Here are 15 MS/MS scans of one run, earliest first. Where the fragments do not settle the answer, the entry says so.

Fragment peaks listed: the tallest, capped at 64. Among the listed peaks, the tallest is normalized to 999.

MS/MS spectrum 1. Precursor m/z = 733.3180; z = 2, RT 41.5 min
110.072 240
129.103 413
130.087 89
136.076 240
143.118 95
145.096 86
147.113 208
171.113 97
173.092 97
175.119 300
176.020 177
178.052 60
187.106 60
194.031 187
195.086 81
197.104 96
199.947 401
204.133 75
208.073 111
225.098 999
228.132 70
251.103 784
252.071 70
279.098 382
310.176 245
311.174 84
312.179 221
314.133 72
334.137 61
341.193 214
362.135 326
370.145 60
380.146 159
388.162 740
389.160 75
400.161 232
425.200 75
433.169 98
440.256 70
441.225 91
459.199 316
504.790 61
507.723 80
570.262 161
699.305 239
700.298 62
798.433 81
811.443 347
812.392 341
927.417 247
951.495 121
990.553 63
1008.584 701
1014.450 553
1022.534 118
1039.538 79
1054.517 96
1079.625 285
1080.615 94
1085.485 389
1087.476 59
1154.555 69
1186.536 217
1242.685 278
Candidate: DYTASDLEEEHR selected as M+1
Assignment confidence: confident, 99%
Runners-up: -
Stretches of unproven order: D1-Y2
Fragment annotation: 175.119 = y(1) +R; 312.179 = y(2) +H; 441.225 = y(3) +E; 570.262 = y(4) +E; 699.305 = y(5) +E; 812.392 = y(6) +L; 927.417 = y(7) +D; 1014.450 = y(8) +S; 507.723 = y(8) 2+; 1085.485 = y(9) +A; 1186.536 = y(10) +T; 279.098 = b(2) +DY; 380.146 = b(3) +T; 362.135 = b(3)-H2O; 433.169 = b(4)-H2O; 251.103 = a(2); 110.072 = Imm-H; 136.076 = Imm-Y

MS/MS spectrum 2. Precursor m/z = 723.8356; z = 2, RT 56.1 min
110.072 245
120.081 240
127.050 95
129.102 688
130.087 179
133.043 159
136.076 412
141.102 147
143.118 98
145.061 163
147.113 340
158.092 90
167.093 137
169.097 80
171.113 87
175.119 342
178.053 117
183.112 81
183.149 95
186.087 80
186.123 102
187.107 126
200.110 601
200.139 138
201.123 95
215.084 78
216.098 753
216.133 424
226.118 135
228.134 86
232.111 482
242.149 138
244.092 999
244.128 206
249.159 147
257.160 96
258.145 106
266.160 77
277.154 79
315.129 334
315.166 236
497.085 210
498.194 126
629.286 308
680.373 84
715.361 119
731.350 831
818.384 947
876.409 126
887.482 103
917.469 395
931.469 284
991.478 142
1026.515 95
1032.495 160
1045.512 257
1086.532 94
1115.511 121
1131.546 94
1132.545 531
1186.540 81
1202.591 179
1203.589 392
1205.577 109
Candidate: [Carbamidomethyl]-DAASNLSPAQMER
Assignment confidence: tentative, 55%
Runners-up: D[Carbamidomethyl]AASNLSPAQMER [doubtful, 15%]; something else [doubtful, 30%]
The doubt is over which residue is modified.
Fragment annotation (first sequence): 175.119 = y(1) +R; 731.350 = y(6); 818.384 = y(7) +S; 931.469 = y(8) +L; 1045.512 = y(9) +N; 1132.545 = y(10) +S; 1203.589 = y(11) +A; 244.092 = b(2) +[Carbamidomethyl]-DA; 315.129 = b(3) +A; 629.286 = b(6) +SNL; 158.092 = y(1)-NH3; 1115.511 = y(10)-NH3; 1186.540 = y(11)-NH3; 498.194 = b(5)-H2O; 145.061 = a(1); 216.098 = a(2); 141.102 = PA-CO internal; 169.097 = PA internal; 183.112 = LS-H2O internal; 200.139 = NL-CO internal; 201.123 = LS internal; 228.134 = NL internal; 315.166 = SNL internal

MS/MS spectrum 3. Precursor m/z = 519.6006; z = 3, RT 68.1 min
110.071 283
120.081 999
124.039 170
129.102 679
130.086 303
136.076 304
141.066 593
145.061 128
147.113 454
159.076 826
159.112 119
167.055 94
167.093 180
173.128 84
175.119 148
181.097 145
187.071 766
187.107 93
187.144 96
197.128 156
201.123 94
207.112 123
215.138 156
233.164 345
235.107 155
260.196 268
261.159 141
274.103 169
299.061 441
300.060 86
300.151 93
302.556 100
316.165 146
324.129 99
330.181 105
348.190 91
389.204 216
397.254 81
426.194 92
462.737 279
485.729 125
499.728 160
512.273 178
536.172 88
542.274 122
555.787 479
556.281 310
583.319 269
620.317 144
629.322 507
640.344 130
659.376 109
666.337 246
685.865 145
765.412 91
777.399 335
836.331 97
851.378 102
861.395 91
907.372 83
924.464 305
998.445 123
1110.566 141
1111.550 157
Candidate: GEIFSVFHGE[Carbamidomethyl]HLK
Assignment confidence: tentative, 50%
Runners-up: GEIFSVFH[Carbamidomethyl]GEHLK [doubtful, 30%]; GEIFSVFHGEH[Carbamidomethyl]LK [doubtful, 5%]
The doubt is over which residue is modified.
Fragment annotation (first sequence): 147.113 = y(1) +K; 260.196 = y(2) +L; 397.254 = y(3) +H; 583.319 = y(4) +E[Carbamidomethyl]; 640.344 = y(5) +G; 777.399 = y(6) +H; 389.204 = y(6) 2+; 924.464 = y(7) +F; 462.737 = y(7) 2+; 512.273 = y(8) 2+ +V; 1110.566 = y(9) +S; 555.787 = y(9) 2+; 629.322 = y(10) 2+ +F; 685.865 = y(11) 2+ +I; 187.071 = b(2) +GE; 129.102 = y(1)-H2O; 130.086 = y(1)-NH3; 620.317 = y(10)-H2O 2+; 159.076 = a(2); 159.112 = SV-CO internal; 187.107 = SV internal; 207.112 = FS-CO internal; 233.164 = IF-CO internal; 235.107 = FS internal; 261.159 = IF internal; 324.129 = E[Carbamidomethyl]H internal; 330.181 = IFS-H2O internal; 348.190 = IFS internal; 110.071 = Imm-H; 120.081 = Imm-F

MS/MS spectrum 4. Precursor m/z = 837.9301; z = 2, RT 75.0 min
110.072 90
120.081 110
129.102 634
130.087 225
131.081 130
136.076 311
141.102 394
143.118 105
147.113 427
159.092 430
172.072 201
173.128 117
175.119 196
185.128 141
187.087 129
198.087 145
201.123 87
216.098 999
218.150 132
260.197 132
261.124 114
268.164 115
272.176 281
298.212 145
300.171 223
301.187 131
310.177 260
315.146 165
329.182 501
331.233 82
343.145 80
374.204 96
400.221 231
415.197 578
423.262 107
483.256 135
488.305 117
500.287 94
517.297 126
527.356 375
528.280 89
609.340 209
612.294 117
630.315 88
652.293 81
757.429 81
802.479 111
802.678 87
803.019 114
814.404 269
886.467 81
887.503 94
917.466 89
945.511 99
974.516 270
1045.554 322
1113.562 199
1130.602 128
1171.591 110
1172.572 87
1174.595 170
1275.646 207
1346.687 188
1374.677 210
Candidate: LWDENEELKADLAK selected as M+1
Assignment confidence: fairly confident, 90%
Runners-up: -
From protein: alcohol-forming fatty acyl-CoA reductase (NADPH) (GEV33_009973, A0A8J6HE78); Stretches of unproven order: L1-W2, N5-K9, A10-D11
Fragment annotation: 147.113 = y(1) +K; 218.150 = y(2) +A; 331.233 = y(3) +L; 517.297 = y(5) +AD; 1130.602 = y(10); 1374.677 = y(12) +DE; 300.171 = b(2) +LW; 415.197 = b(3) +D; 129.102 = y(1)-H2O; 130.087 = y(1)-NH3; 201.123 = y(2)-NH3; 272.176 = a(2); 159.092 = Imm-W

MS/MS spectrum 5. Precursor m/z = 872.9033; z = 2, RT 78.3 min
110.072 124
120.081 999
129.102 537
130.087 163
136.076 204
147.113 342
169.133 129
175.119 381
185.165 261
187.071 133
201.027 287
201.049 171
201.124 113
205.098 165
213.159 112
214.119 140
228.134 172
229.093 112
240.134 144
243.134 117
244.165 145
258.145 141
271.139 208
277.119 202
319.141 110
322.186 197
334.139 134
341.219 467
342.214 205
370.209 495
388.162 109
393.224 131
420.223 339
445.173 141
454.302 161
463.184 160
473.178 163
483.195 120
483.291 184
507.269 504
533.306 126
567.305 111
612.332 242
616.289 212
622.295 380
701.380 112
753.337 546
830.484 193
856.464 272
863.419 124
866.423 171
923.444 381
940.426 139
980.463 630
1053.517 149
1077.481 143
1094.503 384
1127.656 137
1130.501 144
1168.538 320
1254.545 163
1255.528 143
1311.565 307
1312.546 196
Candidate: EGFEIDIEDEKYEK selected as M+1
Assignment confidence: confident, 99%
Runners-up: -
From protein: Integral membrane protein 2 (GEV33_005696, A0A8J6HLY7); Stretches of unproven order: E1-G2, E8-E13
Fragment annotation: 147.113 = y(1) +K; 940.426 = y(7); 1053.517 = y(8) +I; 1168.538 = y(9) +D; 187.071 = b(2) +EG; 334.139 = b(3) +F; 463.184 = b(4) +E; 129.102 = y(1)-H2O; 130.087 = y(1)-NH3; 258.145 = y(2)-H2O; 445.173 = b(4)-H2O; 120.081 = Imm-F; 136.076 = Imm-Y

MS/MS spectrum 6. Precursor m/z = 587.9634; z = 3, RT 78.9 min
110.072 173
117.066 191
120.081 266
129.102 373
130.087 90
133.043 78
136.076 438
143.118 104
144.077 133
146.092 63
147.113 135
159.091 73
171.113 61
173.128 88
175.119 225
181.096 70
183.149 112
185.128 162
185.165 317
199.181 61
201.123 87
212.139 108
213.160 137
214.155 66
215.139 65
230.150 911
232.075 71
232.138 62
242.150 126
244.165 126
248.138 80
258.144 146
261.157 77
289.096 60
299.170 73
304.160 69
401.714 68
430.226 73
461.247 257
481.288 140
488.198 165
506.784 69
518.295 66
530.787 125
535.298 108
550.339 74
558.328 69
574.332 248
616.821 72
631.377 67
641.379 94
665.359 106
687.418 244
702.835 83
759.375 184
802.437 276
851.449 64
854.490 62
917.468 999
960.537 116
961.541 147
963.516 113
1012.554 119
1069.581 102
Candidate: AC[Carbamidomethyl]QGIYPLH[Carbamidomethyl]DVYIR
Assignment confidence: doubtful, 30%
Runners-up: [Carbamidomethyl]-AC[Carbamidomethyl]QGIYPLHDVYIR [doubtful, 5%]; something else [leaning, 65%]
The doubt is over which residue is modified.
Fragment annotation (first sequence): 175.119 = y(1) +R; 550.339 = y(4) +VYI; 665.359 = y(5) +D; 430.226 = y(6) 2+ +H[Carbamidomethyl]; 1069.581 = y(8) +PL; 535.298 = y(8) 2+; 616.821 = y(9) 2+ +Y; 232.075 = b(2) +AC[Carbamidomethyl]; 110.072 = Imm-H; 133.043 = Imm-C(cam); 136.076 = Imm-Y

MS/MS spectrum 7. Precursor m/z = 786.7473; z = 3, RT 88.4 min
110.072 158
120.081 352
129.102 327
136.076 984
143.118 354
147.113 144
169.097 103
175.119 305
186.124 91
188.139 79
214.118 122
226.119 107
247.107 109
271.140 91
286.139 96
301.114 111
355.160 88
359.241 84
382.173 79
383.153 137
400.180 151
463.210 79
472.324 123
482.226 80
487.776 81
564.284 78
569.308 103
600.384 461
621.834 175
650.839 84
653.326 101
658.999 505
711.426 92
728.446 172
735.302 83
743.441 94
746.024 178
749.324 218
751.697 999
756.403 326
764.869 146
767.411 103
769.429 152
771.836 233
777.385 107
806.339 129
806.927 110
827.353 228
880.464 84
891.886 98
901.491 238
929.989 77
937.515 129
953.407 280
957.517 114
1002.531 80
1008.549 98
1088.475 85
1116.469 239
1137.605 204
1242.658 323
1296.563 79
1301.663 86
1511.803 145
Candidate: VNGEVVFTPATPHAAVTVYTQR selected as M+1
Assignment confidence: confident, 99%
Runners-up: -
From protein: aralkylamine N-acetyltransferase (NAT1, A0A650BTM7); Stretches of unproven order: V1-N2, P9-T11, P12-H13, A15-V16, T17-Q21
Fragment annotation: 175.119 = y(1) +R; 767.411 = y(6); 937.515 = y(8) +AV; 1008.549 = y(9) +A; 1242.658 = y(11) +PH; 621.834 = y(11) 2+; 1511.803 = y(14) +PAT; 756.403 = y(14) 2+; 806.927 = y(15) 2+ +T; 880.464 = y(16) 2+ +F; 929.989 = y(17) 2+ +V; 214.118 = b(2) +VN; 271.140 = b(3) +G; 400.180 = b(4) +E; 382.173 = b(4)-H2O; 383.153 = b(4)-NH3; 482.226 = b(5)-NH3; 186.124 = a(2); 286.139 = GEV internal; 301.114 = NGE internal; 110.072 = Imm-H; 120.081 = Imm-F; 136.076 = Imm-Y

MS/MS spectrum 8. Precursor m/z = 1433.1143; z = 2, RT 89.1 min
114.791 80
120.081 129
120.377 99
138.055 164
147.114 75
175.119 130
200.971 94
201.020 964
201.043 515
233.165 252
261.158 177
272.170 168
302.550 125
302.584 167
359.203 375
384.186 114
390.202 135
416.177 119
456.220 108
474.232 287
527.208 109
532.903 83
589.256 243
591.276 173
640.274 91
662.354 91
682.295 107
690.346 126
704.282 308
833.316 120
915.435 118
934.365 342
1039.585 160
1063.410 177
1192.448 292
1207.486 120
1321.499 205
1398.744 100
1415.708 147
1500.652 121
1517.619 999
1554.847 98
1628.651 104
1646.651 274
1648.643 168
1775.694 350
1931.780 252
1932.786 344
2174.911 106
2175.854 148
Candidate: FIESGGVDGAGVEEPVEEETEDDDSPR selected as M+1
Assignment confidence: confident, 99%
Runners-up: -
From protein: Protein disulfide-isomerase (GEV33_011482, A0A8J6HC11); Stretches of unproven order: F1-I2, S4-G6, D8-A10, G11-V12, P15-V16
Fragment annotation: 175.119 = y(1) +R; 272.170 = y(2) +P; 359.203 = y(3) +S; 474.232 = y(4) +D; 589.256 = y(5) +D; 704.282 = y(6) +D; 833.316 = y(7) +E; 934.365 = y(8) +T; 1063.410 = y(9) +E; 1192.448 = y(10) +E; 1321.499 = y(11) +E; 1517.619 = y(13) +PV; 1646.651 = y(14) +E; 1775.694 = y(15) +E; 1931.780 = y(17) +GV; 2174.911 = y(20) +DGA; 261.158 = b(2) +FI; 390.202 = b(3) +E; 591.276 = b(6) +SGG; 690.346 = b(7) +V; 456.220 = y(4)-H2O; 1628.651 = y(14)-H2O; 915.435 = b(10)-H2O; 233.165 = a(2); 120.081 = Imm-F; 1932.786 = y(17) iso1

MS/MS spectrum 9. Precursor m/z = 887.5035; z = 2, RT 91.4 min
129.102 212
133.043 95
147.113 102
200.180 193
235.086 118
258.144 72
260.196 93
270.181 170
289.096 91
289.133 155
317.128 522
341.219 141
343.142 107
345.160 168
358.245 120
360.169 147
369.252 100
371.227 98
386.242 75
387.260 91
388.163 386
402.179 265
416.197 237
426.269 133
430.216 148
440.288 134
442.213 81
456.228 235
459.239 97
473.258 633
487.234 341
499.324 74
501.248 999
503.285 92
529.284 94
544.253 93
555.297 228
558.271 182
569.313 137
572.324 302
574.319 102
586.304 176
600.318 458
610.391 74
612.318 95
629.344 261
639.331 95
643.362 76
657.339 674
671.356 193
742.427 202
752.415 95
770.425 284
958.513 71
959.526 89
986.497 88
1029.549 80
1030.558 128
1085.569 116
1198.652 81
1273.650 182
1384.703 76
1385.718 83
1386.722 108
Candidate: KSGLIN[Deamidated]EAGDVLADKIK selected as M+2
Assignment confidence: tentative, 40%
Runners-up: KSGLINEAGDVLADKIK selected as M+3 [doubtful, 5%]; something else [tentative, 55%]
Either deamidation, or the instrument picked a heavier isotope.
Fragment annotation (first sequence): 147.113 = y(1) +K; 260.196 = y(2) +I; 1273.650 = y(12); 1386.722 = y(13) +I; 386.242 = b(4); 499.324 = b(5) +I; 986.497 = b(10); 1085.569 = b(11) +V; 1198.652 = b(12) +L; 1384.703 = b(14) +AD; 129.102 = y(1)-H2O; 770.425 = y(15)-NH3 2+; 358.245 = a(4)

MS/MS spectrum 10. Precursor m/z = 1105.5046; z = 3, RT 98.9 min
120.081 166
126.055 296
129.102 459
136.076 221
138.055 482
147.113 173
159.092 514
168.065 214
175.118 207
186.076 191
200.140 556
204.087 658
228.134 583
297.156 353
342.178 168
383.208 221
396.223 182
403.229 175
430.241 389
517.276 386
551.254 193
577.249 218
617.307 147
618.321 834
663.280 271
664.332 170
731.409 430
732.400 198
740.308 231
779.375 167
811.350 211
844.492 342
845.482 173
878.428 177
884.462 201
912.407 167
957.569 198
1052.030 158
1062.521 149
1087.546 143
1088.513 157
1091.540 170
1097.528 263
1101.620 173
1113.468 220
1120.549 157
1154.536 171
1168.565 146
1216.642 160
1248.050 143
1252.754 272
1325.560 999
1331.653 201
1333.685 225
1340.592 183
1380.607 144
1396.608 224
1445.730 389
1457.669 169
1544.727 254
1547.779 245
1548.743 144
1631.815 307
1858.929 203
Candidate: LTWAYWADAGKPTVNNEAPDSNTAYGNC[Carbamidomethyl]AR selected as M+1
Assignment confidence: leaning, 80%
Runners-up: LTWAYWADAGKPTVN[Deamidated]NEAPDSNTAYGNC[Carbamidomethyl]AR [doubtful, 5%]; something else [doubtful, 15%]
Either deamidation, or the instrument picked a heavier isotope.
Fragment annotation (first sequence): 175.118 = y(1) +R; 577.249 = y(5); 740.308 = y(6) +Y; 811.350 = y(7) +A; 912.407 = y(8) +T; 1113.468 = y(10) +SN; 1325.560 = y(12) +PD; 663.280 = y(12) 2+; 1396.608 = y(13) +A; 383.208 = b(3)-H2O; 617.307 = b(5)-H2O; 136.076 = Imm-Y; 159.092 = Imm-W

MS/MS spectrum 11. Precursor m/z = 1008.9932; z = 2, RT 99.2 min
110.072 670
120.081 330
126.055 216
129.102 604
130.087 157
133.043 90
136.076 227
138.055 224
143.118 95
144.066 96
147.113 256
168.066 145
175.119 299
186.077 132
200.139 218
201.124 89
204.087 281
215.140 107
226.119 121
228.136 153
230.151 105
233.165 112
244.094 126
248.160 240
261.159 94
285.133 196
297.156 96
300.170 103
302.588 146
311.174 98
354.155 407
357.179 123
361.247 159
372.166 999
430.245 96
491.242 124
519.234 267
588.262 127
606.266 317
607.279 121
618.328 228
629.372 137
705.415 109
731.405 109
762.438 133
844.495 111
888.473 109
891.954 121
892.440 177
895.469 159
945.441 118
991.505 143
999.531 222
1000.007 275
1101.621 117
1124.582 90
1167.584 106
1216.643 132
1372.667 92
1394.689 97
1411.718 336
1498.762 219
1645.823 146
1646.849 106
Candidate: SFHFSPNQYFTNSVLTK
Assignment confidence: confident, 99%
Runners-up: -
From protein: Nucleosome assembly protein NAP-1 (GEV33_010824, A0A8J6HDA7); Cleavage: one end was not made by the enzyme; Stretches of unproven order: S1-F2, P6-F10, T11-V14
Fragment annotation: 147.113 = y(1) +K; 248.160 = y(2) +T; 361.247 = y(3) +L; 762.438 = y(7); 1411.718 = y(12); 1498.762 = y(13) +S; 1645.823 = y(14) +F; 891.954 = y(15) 2+ +H; 372.166 = b(3) +SFH; 519.234 = b(4) +F; 606.266 = b(5) +S; 129.102 = y(1)-H2O; 130.087 = y(1)-NH3; 230.151 = y(2)-H2O; 1394.689 = y(12)-NH3; 354.155 = b(3)-H2O; 588.262 = b(5)-H2O; 491.242 = a(4); 215.140 = LT internal; 285.133 = FH internal; 110.072 = Imm-H; 120.081 = Imm-F; 136.076 = Imm-Y

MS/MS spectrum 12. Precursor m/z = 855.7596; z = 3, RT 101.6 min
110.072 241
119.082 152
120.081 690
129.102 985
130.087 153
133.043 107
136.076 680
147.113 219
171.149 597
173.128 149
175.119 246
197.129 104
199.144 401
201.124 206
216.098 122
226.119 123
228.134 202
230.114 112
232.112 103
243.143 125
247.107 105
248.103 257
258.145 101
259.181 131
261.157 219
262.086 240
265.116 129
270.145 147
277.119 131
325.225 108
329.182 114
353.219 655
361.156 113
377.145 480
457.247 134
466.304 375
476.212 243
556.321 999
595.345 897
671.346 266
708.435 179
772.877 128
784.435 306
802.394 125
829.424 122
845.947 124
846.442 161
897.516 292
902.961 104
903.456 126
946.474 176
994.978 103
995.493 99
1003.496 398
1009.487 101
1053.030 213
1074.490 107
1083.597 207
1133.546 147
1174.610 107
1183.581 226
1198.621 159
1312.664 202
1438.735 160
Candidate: VVTC[Carbamidomethyl]VNSFISNLRPC[Carbamidomethyl]LNAEENK selected as M+1
Assignment confidence: fairly confident, 90%
Runners-up: -
From protein: Uncharacterized protein (GEV33_012917, A0A8J6L329); Stretches of unproven order: T3-C4, S10-R13, P14-E20
Fragment annotation: 147.113 = y(1) +K; 261.157 = y(2) +N; 1074.490 = y(9); 772.877 = y(13) 2+; 829.424 = y(14) 2+ +I; 902.961 = y(15) 2+ +F; 946.474 = y(16) 2+ +S; 1003.496 = y(17) 2+ +N; 1053.030 = y(18) 2+ +V; 1183.581 = y(20) 2+ +TC[Carbamidomethyl]; 199.144 = b(2) +VV; 129.102 = y(1)-H2O; 130.087 = y(1)-NH3; 994.978 = y(17)-NH3 2+; 171.149 = a(2); 361.156 = VTC[Carbamidomethyl] internal; 120.081 = Imm-F; 133.043 = Imm-C(cam); 903.456 = y(15) 2+ iso1

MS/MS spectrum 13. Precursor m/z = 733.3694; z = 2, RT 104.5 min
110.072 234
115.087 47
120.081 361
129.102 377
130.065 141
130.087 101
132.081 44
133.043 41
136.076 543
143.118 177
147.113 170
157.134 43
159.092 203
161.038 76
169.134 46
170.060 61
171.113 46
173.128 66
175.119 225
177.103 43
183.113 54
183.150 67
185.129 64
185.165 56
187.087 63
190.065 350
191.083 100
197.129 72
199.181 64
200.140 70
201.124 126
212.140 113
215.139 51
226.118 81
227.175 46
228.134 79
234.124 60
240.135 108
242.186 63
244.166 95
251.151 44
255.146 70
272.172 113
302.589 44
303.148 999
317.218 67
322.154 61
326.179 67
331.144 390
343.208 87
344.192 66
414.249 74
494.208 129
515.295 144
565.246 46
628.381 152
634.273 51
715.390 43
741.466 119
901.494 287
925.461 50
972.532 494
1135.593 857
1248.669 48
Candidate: [Carbamidomethyl]-C[Carbamidomethyl]LYAC[Carbamidomethyl]LLTAAPR
Assignment confidence: leaning, 70%
Runners-up: something else [doubtful, 30%]
Fragment annotation: 175.119 = y(1) +R; 272.172 = y(2) +P; 343.208 = y(3) +A; 414.249 = y(4) +A; 515.295 = y(5) +T; 628.381 = y(6) +L; 741.466 = y(7) +L; 901.494 = y(8) +C[Carbamidomethyl]; 972.532 = y(9) +A; 1135.593 = y(10) +Y; 1248.669 = y(11) +L; 331.144 = b(2) +[Carbamidomethyl]-C[Carbamidomethyl]L; 494.208 = b(3) +Y; 565.246 = b(4) +A; 255.146 = y(2)-NH3; 326.179 = y(3)-NH3; 190.065 = a(1); 303.148 = a(2); 197.129 = LT-H2O internal; 199.181 = LL-CO internal; 215.139 = LT internal; 227.175 = LL internal; 240.135 = AAP internal; 133.043 = Imm-C(cam); 136.076 = Imm-Y

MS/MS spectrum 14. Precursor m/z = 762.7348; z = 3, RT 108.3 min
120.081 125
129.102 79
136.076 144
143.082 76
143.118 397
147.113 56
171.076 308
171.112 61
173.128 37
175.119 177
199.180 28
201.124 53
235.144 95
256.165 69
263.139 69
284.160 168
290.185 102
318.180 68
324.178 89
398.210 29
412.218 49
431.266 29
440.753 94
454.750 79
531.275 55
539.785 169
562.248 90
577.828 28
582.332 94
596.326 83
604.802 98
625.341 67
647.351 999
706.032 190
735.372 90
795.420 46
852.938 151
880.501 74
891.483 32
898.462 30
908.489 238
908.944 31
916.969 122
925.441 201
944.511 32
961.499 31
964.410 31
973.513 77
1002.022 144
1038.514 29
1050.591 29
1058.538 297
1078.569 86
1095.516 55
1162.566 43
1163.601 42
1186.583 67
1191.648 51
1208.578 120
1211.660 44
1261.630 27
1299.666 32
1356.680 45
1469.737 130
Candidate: GIP[Oxidation]GLQGRP[Oxidation]GLP[Oxidation]GIYDPFLDR
Assignment confidence: leaning, 75%
Runners-up: something else [doubtful, 25%]
Fragment annotation: 175.119 = y(1) +R; 647.351 = y(5); 324.178 = y(5) 2+; 925.441 = y(7) +YD; 1038.514 = y(8) +I; 604.802 = y(10) 2+ +P[Oxidation]G; 852.938 = y(15) 2+; 916.969 = y(16) 2+ +Q; 973.513 = y(17) 2+ +L; 1002.022 = y(18) 2+ +G; 1058.538 = y(19) 2+ +P[Oxidation]; 706.032 = y(19) 3+; 171.112 = b(2) +GI; 284.160 = b(3) +P[Oxidation]; 908.489 = b(9); 454.750 = b(9) 2+; 1191.648 = b(12) +GLP[Oxidation]; 596.326 = b(12) 2+; 143.118 = a(2); 256.165 = a(3); 880.501 = a(9); 143.082 = P[Oxidation]G-CO internal; 171.076 = P[Oxidation]G internal; 412.218 = P[Oxidation]GLQ internal; 562.248 = P[Oxidation]GIYD internal; 625.341 = P[Oxidation]GLQGR internal; 120.081 = Imm-F; 136.076 = Imm-Y

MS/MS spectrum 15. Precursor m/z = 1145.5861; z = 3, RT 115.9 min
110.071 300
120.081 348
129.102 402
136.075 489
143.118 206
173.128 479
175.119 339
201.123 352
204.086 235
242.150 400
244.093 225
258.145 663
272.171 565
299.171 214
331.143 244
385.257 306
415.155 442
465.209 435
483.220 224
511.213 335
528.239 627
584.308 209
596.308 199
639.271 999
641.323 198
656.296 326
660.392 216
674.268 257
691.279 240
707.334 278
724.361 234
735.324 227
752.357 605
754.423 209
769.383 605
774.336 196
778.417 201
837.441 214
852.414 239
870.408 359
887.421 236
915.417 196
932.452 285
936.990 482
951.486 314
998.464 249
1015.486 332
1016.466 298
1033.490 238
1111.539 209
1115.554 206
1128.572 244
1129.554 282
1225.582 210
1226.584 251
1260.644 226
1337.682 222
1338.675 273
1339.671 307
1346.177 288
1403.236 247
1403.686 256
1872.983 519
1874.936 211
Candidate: SIGIC[Carbamidomethyl]VIGDFQNEKPPTTQLNTLESLISC[Carbamidomethyl]AK selected as M+1
Assignment confidence: tentative, 60%
Runners-up: something else [tentative, 40%]
Fragment annotation: 465.209 = y(4); 778.417 = y(7) +SLI; 1872.983 = y(17); 936.990 = y(17) 2+; 1346.177 = y(24) 2+; 201.123 = b(2) +SI; 258.145 = b(3) +G; 129.102 = y(1)-H2O; 173.128 = a(2); 120.081 = Imm-F

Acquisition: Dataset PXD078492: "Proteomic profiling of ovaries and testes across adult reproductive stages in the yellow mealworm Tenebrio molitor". The sample was sourced from Tenebrio molitor. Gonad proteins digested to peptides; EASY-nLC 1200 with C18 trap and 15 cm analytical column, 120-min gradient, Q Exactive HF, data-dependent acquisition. Sample conditions: material: ovary; time: 1 days post-eclosion. Enzyme: trypsin. Spectra from Q Exactive HF, fragmentation method HCD.